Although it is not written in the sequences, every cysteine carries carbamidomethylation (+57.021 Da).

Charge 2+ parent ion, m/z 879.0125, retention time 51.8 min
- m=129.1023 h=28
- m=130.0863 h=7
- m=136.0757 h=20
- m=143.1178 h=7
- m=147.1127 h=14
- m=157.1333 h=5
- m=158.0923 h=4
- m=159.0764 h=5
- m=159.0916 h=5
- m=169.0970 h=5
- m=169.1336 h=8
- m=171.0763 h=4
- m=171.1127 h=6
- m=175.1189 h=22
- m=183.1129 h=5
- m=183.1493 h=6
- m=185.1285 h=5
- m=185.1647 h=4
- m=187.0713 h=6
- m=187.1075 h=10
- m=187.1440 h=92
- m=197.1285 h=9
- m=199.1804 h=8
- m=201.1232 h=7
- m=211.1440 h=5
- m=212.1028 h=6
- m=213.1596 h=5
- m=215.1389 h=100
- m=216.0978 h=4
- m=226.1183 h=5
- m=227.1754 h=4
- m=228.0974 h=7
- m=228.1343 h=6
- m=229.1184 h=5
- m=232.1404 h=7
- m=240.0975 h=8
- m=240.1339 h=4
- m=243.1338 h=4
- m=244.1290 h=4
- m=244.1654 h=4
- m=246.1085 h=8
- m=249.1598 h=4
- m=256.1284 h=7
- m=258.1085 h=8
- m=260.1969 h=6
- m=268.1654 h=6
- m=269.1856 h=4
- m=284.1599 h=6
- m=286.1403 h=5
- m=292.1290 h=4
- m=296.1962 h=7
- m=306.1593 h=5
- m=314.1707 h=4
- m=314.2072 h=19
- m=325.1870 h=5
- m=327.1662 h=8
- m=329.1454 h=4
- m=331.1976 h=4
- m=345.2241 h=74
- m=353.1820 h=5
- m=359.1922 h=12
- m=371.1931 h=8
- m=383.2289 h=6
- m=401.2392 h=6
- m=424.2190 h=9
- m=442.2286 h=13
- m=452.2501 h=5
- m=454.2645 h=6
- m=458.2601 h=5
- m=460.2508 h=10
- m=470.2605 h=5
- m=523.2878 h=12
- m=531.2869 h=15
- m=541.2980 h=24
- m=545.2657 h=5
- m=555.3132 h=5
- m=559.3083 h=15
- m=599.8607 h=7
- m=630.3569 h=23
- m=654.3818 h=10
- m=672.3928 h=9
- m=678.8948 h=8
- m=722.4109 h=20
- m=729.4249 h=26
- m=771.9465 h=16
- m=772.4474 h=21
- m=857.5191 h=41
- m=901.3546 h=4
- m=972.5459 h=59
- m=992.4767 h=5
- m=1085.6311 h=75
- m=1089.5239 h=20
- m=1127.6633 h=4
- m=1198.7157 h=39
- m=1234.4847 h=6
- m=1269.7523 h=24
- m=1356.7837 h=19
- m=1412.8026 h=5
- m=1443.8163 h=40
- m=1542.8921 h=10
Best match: TLVSSAIIDKVVADLGR
Probability: 99%
Elemental formula: C77H137N21O25 | Calculated mass: 1756.0094 Da | Bond coverage: 15 of 16 | Source protein: Phosphoglucomutase (pgm, B6EHM4) | Residues: 348-364 | Order taken from the database: T1-L2
Explained peaks: b2 at 215.1389, a2 at 187.1440, y10 at 1085.6311, y3 at 345.2241, y9 at 972.5459, y8 at 857.5191, y14 at 1443.8163, y11 at 1198.7157, y7 at 729.4249, b6-H2O at 541.2980, y12 at 1269.7523, y6 at 630.3569, y1 at 175.1189, y15++ M+1 at 772.4474, y14++ at 722.4109, b3 at 314.2072, y13 at 1356.7837, y15++ at 771.9465, b6 at 559.3083, y5 at 531.2869, int. SSAI at 359.1922, y4 at 460.2508, b7-H2O at 654.3818, y15 at 1542.8921, int. VS at 187.1075, b2-H2O at 197.1285, b7 at 672.3928, int. SSA at 246.1085, y13++ at 678.8948, int. II-CO at 199.1804, b3-H2O at 296.1962, int. VA-CO at 143.1178, int. ID-CO at 201.1232, y11++ at 599.8607, y2 at 232.1404, int. SSA-H2O at 228.0974, int. AD at 187.0713, b4 at 401.2392, b4-H2O at 383.2289, int. VA at 171.1127, int. AI-CO at 157.1333, int. VAD at 286.1403, int. LV at 213.1596, int. SA at 159.0764, b14 at 1412.8026, int. ID at 229.1184, int. AI at 185.1285, int. VS-H2O at 169.0970, b5-H2O at 470.2605, int. DK at 244.1290, int. II at 227.1754, int. LV-CO at 185.1647, b11 at 1127.6633, y1-NH3 at 158.0923

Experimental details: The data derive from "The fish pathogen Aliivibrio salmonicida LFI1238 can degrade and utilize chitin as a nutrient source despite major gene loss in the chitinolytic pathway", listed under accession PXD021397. The sample under study is from Aliivibrio salmonicida LFI1238. Sample conditions: strain: LFI1238; medium: minimal medium with 1% beta-chitin as sole carbon source; time: mid-exponential phase. Proteolytic enzyme: trypsin. Data were collected with HCD fragmentation on Q Exactive.